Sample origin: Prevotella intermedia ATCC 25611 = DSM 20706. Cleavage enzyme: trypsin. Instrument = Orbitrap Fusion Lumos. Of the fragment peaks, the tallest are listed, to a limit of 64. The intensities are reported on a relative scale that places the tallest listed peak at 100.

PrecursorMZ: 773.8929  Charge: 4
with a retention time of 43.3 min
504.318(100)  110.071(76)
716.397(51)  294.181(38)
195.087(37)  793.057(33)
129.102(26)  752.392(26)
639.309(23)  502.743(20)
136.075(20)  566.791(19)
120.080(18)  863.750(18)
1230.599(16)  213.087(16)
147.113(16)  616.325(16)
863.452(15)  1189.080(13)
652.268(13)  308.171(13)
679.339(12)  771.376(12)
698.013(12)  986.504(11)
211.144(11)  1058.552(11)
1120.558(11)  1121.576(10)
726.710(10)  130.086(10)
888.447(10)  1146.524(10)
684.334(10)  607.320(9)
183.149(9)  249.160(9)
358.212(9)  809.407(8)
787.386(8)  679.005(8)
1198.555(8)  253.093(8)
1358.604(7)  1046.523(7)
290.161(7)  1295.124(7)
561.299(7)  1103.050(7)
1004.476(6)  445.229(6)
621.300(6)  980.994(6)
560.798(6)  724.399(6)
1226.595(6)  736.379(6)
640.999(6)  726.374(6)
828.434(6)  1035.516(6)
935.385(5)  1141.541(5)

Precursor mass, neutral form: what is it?
(m/z − 1.00728) × 4 = 3091.542 Da.

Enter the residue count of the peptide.
28 amino acid residues.

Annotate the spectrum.
mz,ion
147.11,y1 +K
294.18,y2 +F
504.32,y4 +PL
716.40,y6 +PD
888.45,y8 +GD
1058.55,y10 +GL
1230.60,y12 +GD
684.33,y13(2+) +H
980.99,y18(2+)
195.09,b2 +HG
308.17,b3 +I
639.31,b6 +TTE
752.39,b7 +I
445.23,b8(2+) +H
1004.48,b9 +D
502.74,b9(2+)
566.79,b10(2+) +K
616.33,b11(2+) +V
863.45,b15(2+)
679.01,b18(3+) +HGD
1046.52,b19(2+) +G
698.01,b19(3+)
1103.05,b20(2+) +L
1189.08,b22(2+) +GD
793.06,b22(3+)
1295.12,b24(2+) +PD
863.75,b24(3+)
129.10,y1-18
130.09,y1-17
290.16,b3-18
607.32,b11-18(2+)
724.40,a7
183.15,int(PL-28)
211.14,int(PL)
213.09,int(DP)
253.09,int(HD)
358.21,int(PLF)
110.07,immonium H
120.08,immonium F
136.08,immonium Y
679.34,b18(3+)+i

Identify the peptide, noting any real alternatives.
HGITTEIHDKVFYLAHGDGLGDPDPLFK (confidence 0.99)

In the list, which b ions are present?
b2, b3, b6, b7, b8, b9, b10, b11, b15, b18, b19, b20, b22 and b24.

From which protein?
UDP-2,3-diacylglucosamine diphosphatase (CLI71_00140, A0A0S3UJP3), residues 105 to 132 (other genes whose proteins hold it: 1).

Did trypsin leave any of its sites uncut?
The count is 1, after K10.

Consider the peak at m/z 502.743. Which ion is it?
m/z 502.743 is b9(2+): the first 9 residues (HGITTEIHD), charge 2+.